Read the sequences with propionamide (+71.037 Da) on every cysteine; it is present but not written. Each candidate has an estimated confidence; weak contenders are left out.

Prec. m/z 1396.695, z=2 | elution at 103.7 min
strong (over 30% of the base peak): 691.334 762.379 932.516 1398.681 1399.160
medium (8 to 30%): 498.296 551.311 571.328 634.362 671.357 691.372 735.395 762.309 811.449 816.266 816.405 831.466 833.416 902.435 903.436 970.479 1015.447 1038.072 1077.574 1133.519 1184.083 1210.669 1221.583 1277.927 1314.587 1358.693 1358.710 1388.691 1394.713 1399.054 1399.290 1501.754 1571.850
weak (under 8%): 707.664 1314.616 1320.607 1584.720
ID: VEAVYVLGTYLWTDVYSAAPAGAQTF
Certainty: 0.90
Close rivals: nothing close
Chemical formula: C132H190N28O39 | Calculated mass: 2791.3745 Da | Matched intensity: 41% | Backbone bonds with an ion: 7 of 25 | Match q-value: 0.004 | Measured neutral mass: 2791.375 Da | Cleavage: one end was not made by the enzyme | Stretches of unproven order: V1-G8, Y10-L11, T13-S17, P20-F26
What each peak is:
y(14)	1398.681
y(8)	762.379
b(9)	932.516
y(7)	691.334
y(10)-NH3	903.436
y(9)	833.416
b(12)	1394.713
b(10)-H2O	1077.574
y(9)-NH3	816.405
b(8)	831.466
y(10)-H2O	902.435
y(15)	1584.720

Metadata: Sample source (organism): Homo sapiens. Sample details: material: cerebral cortex; clinical group: Alzheimer disease; extract: sarkosyl-insoluble fraction. The protein sample was treated with trypsin for digestion. Instrument | timsTOF Pro.